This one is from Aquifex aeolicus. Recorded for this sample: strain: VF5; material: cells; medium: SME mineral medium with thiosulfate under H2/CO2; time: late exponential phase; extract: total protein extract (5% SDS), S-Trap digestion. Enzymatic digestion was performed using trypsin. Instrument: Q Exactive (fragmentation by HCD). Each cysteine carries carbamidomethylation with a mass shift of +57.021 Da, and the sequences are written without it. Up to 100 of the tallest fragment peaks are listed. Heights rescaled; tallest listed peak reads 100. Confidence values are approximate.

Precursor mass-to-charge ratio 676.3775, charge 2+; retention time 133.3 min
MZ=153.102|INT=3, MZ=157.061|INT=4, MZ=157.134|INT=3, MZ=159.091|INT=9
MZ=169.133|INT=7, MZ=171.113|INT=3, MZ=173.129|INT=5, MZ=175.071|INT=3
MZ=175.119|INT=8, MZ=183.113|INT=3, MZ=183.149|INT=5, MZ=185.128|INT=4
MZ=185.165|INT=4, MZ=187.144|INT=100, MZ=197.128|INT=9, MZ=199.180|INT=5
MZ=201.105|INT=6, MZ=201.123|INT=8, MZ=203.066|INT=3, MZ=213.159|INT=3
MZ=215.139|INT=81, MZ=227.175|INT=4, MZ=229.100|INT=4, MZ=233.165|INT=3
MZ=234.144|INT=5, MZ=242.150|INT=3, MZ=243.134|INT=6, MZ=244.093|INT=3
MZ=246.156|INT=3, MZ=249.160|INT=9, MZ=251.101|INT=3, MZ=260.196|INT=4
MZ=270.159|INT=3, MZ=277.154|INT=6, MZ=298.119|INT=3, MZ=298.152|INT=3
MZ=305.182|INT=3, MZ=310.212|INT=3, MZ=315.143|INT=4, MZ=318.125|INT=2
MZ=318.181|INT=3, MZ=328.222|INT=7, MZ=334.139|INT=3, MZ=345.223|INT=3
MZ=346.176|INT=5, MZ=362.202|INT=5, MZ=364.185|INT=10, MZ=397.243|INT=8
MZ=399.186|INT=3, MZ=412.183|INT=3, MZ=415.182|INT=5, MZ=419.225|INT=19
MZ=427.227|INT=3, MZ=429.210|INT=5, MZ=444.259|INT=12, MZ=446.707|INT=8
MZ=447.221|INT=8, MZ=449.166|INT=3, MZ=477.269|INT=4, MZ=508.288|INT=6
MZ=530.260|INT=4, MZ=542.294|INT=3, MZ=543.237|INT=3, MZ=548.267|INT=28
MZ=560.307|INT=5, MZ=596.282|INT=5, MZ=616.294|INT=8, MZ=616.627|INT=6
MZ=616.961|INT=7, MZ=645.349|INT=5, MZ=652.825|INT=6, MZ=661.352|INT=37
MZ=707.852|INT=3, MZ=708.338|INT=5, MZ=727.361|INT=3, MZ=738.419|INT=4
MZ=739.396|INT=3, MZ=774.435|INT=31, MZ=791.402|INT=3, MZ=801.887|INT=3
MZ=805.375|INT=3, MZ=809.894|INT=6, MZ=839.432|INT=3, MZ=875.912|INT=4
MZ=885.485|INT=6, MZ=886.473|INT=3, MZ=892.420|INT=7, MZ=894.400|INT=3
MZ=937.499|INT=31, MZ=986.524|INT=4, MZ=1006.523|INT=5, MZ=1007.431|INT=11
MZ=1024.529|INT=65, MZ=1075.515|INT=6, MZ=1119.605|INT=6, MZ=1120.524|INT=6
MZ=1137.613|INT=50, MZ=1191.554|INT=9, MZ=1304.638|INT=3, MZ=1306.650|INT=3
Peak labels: 234.144 y2; 305.182 y3; 362.202 y4; 419.225 y5; 548.267 y6; 661.352 y7; 774.435 y8; 937.499 y9; 1024.529 y10; 1137.613 y11; 215.139 b2; 328.222 b3; 530.260 y6-H2O; 1006.523 y10-H2O; 1119.605 y11-H2O; 197.128 b2-H2O; 310.212 b3-H2O; 397.243 b4-H2O; 560.307 b5-H2O; 187.144 a2; 173.129 internal-LS-CO; 183.113 internal-LS-H2O; 199.180 internal-LL-CO; 201.123 internal-LS; 227.175 internal-LL; 243.134 internal-IE; 244.093 internal-EGG; 249.160 internal-YL-CO; 251.101 internal-SY; 277.154 internal-YL; 346.176 internal-LSY-H2O; 364.185 internal-LSY; 477.269 internal-LLSY
Top hit: TLLSYLIEGGASK (99%)
Modifications: none; Elemental formula: C61H102N14O20; Monoisotopic mass: 1350.7395 Da; Backbone bonds with an ion: 10 of 12; Source protein: Uroporphyrinogen decarboxylase (hemE, O66667); Neutral mass: 1350.740 Da; Order taken from the database: T1-L2, S12-K13